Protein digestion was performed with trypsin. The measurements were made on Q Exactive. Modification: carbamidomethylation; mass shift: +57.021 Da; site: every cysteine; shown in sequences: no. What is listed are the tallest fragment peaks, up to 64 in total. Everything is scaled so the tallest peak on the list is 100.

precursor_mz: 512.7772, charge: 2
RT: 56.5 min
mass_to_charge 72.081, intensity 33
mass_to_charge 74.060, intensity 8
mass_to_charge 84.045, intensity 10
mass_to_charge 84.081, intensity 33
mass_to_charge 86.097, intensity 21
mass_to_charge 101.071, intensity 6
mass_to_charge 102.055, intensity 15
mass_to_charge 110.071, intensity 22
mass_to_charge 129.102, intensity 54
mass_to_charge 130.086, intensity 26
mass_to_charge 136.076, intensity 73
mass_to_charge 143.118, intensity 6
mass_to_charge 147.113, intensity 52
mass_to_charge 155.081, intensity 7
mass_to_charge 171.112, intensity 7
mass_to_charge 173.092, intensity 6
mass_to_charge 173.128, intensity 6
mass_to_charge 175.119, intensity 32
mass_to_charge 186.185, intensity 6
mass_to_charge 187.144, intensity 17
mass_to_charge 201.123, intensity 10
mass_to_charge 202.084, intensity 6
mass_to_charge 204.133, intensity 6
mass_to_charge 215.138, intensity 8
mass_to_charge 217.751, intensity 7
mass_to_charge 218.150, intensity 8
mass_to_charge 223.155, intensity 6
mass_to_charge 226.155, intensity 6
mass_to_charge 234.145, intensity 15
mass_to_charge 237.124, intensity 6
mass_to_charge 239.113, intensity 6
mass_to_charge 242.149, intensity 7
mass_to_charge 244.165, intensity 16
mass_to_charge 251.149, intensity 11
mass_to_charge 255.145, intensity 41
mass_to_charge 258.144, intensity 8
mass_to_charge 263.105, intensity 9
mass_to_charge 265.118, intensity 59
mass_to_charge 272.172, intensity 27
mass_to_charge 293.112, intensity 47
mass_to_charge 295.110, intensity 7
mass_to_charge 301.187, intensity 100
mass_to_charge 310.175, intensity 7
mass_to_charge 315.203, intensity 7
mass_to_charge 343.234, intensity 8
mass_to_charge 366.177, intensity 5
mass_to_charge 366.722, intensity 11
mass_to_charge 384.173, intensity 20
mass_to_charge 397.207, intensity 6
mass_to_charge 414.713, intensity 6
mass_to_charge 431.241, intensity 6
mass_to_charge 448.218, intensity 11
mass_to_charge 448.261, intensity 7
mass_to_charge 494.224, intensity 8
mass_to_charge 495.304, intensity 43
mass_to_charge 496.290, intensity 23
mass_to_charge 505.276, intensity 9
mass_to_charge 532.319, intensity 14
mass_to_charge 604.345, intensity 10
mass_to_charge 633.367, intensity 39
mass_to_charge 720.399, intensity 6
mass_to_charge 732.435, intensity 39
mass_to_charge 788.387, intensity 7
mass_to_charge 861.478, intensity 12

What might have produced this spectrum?
YEVTTQRK
Posterior probability: 99%

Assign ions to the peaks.
y1 147.11, y4 532.32, y5 633.37, y6 732.44, y6++ 366.72, y7 861.48, y7++ 431.24, b2 293.11, y1-H2O 129.10, y1-NH3 130.09, a2 265.12, imm. V 72.08, imm. T 74.06, imm. E-H2O 84.05, imm. K-NH3 84.08, imm. Q 101.07, imm. E 102.06, imm. Y 136.08